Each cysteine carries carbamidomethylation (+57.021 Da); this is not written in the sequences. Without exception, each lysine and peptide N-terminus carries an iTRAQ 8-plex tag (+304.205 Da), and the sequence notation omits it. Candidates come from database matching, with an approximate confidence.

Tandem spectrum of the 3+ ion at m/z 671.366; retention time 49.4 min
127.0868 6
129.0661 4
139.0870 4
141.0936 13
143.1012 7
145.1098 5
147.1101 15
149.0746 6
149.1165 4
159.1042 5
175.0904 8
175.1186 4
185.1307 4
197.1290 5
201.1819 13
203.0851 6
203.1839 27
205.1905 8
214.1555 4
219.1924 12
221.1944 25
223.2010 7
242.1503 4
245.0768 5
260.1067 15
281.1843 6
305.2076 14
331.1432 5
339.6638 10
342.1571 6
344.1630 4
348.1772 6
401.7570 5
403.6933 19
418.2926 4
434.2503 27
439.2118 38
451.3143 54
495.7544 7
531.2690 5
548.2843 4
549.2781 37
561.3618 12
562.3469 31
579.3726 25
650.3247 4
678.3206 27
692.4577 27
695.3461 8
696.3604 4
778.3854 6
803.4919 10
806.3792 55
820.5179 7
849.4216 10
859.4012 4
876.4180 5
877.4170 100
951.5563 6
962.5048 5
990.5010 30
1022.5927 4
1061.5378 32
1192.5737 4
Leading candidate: EDEQALAMQLQK (prob. 0.99)
Theoretical neutral mass: 2011.0869 Da; Cleavages seen: 11 of 11
Fragment matches:
| m/z | ion |
|---|---|
| 175.0904 | int. AM-CO |
| 203.0851 | int. AM |
| 214.1555 | int. QL-CO |
| 242.1503 | int. QL |
| 245.0768 | int. DE |
| 260.1067 | int. MQ |
| 331.1432 | int. AMQ |
| 434.2503 | b1+ |
| 451.3143 | y1+ |
| 531.2690 | b2-H2O+ |
| 549.2781 | b2+ |
| 561.3618 | y2-H2O+ |
| 562.3469 | y2-NH3+ |
| 579.3726 | y2+ |
| 650.3247 | a3+ |
| 678.3206 | b3+ |
| 692.4577 | y3+ |
| 778.3854 | a4+ |
| 803.4919 | y4-NH3+ |
| 806.3792 | b4+ |
| 820.5179 | y4+ |
| 849.4216 | a5+ |
| 859.4012 | b5-H2O+ |
| 877.4170 | b5+ |
| 951.5563 | y5+ |
| 962.5048 | a6+ |
| 990.5010 | b6+ |
| 1022.5927 | y6+ |
| 1061.5378 | b7+ |
| 1192.5737 | b8+ |

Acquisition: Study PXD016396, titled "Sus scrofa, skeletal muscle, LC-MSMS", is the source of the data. The biological material was derived from Sus scrofa domesticus. Weaned piglets were fed a control diet (1.31% lysine), a lysine-deficient diet (0.83%), or a lysine-deficient diet followed by rescue with the control level, to test whether satellite cells and the mTORC1 pathway mediate lysine-driven muscle growth. Longissimus dorsi muscle from day 28 was analysed by 8-plex iTRAQ proteomics, with the three diet groups multiplexed in each run. Recorded for this sample: run type: fraction series; strain: Duroc x Landrace x Large White crossbred; material: longissimus dorsi skeletal muscle; multiplexed diets: control (1.31% lysine), lysine deficiency (0.83% lysine), lysine rescue, pooled reference; fraction: 8. The proteins were cleaved with trypsin. Fragmentation by HCD; spectra measured on Orbitrap Fusion.